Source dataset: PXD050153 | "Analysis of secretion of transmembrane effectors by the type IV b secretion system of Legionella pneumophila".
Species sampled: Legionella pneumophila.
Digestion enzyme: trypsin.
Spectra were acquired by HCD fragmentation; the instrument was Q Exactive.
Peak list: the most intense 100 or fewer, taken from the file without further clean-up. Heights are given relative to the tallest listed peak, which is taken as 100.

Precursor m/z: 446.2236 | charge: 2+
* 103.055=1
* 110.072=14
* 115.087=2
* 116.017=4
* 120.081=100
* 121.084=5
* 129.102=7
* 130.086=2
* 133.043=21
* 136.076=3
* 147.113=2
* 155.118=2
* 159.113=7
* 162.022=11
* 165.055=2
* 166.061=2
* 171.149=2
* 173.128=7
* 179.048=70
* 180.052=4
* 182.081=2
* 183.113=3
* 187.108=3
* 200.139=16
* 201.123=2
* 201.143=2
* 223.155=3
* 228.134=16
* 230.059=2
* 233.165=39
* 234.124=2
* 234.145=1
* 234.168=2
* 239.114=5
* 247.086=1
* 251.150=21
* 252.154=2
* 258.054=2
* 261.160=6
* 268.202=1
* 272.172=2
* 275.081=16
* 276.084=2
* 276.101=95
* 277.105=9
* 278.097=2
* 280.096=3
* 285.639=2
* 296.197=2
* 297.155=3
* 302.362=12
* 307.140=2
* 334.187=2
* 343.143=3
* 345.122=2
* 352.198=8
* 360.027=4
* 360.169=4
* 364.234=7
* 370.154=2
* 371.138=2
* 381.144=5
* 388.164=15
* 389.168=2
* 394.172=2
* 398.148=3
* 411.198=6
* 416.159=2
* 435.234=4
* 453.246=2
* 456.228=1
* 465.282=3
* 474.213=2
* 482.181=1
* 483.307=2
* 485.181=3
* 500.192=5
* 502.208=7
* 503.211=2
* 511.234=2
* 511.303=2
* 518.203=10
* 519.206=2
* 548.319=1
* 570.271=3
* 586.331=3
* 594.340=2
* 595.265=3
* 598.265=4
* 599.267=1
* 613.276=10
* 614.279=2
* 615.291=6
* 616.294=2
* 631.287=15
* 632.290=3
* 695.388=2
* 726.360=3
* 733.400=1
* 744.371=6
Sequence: FLLHTTC(cam)
Confidence: 99%
Error: +0.7 ppm
Intensity explained: 53%
Backbone bonds with an ion: 6 of 6
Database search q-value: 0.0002
Protein match: Ubiquinol-cytochrome c reductase iron-sulfur subunit (petA, A0A2S6EVI5)
Position in protein: 27-33
Termini: one end was not made by the enzyme
Peak identities: 110.072 is imm(H); 120.081 is imm(F); 121.084 is imm(F) 13C; 133.043 is imm(C(cam)); 179.048 is y1; 180.052 is y1 13C; 223.155 is internal-LH-CO; 233.165 is a2; 234.168 is a2 13C; 239.114 is internal-HT; 251.150 is internal-LH; 252.154 is internal-LH 13C; 261.160 is b2; 280.096 is y2; 307.140 is y5-H2O^2; 334.187 is internal-LHT-H2O; 352.198 is internal-LHT; 364.234 is internal-LLH; 381.144 is y3; 453.246 is internal-LHTT; 465.282 is internal-LLHT; 483.307 is a4; 500.192 is y4-H2O; 511.303 is b4; 518.203 is y4; 519.206 is y4 13C; 594.340 is b5-H2O; 613.276 is y5-H2O; 614.279 is y5-H2O 13C; 631.287 is y5; 632.290 is y5 13C; 695.388 is b6-H2O; 726.360 is y6-H2O; 744.371 is y6